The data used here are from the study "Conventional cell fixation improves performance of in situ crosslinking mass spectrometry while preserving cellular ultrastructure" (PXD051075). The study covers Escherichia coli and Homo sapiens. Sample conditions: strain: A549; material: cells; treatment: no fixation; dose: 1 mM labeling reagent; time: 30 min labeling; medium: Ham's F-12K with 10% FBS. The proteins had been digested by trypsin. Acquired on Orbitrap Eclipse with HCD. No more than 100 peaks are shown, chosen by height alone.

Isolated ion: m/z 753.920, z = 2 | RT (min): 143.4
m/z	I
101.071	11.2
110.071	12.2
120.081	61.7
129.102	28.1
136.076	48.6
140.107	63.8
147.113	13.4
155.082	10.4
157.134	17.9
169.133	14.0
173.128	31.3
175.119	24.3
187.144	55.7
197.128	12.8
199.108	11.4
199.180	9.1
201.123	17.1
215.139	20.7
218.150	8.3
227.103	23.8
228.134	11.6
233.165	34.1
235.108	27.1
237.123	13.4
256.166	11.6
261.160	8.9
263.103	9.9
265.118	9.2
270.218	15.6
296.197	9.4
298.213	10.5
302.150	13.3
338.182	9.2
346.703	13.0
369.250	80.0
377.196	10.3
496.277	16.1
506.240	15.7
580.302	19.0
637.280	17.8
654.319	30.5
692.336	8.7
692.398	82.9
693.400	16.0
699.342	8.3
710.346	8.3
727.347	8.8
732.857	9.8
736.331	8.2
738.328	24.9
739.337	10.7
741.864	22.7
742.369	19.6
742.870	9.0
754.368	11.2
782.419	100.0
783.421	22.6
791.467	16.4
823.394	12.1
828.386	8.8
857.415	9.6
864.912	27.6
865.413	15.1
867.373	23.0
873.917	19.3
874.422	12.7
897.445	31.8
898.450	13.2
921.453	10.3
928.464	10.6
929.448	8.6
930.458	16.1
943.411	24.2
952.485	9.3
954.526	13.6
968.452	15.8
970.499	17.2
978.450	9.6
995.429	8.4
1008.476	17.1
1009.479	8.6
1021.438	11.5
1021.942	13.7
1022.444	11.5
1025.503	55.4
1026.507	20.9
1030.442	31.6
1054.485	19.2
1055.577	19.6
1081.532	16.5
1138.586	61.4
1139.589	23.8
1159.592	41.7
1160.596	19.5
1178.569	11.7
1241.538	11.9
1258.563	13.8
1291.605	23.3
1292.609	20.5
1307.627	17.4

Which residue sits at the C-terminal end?
It is arginine (R).

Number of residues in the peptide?
A total of 12 residues.

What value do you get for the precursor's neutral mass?
It comes to 1505.825 Da, via (m/z − 1.00728) × 2.

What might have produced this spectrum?
LAK[Propionyl]LQDPFSLYR (0.90)

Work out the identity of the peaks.
y6 = 782.419 | b3 = 369.250 | imm(F) = 120.081 | y9 = 1138.586 | y8 = 1025.503 | imm(Y) = 136.076 | y7 = 897.445 | y1 = 175.119 | y9 isotope = 1139.589 | y6 isotope = 783.421 | y8 isotope = 1026.507 | a2 = 157.134 | y8-NH3 = 1008.476 | y7 isotope = 898.450 | imm(Q) = 101.071 | y2 = 338.182 | y8-NH3 isotope = 1009.479

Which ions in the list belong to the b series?
b3.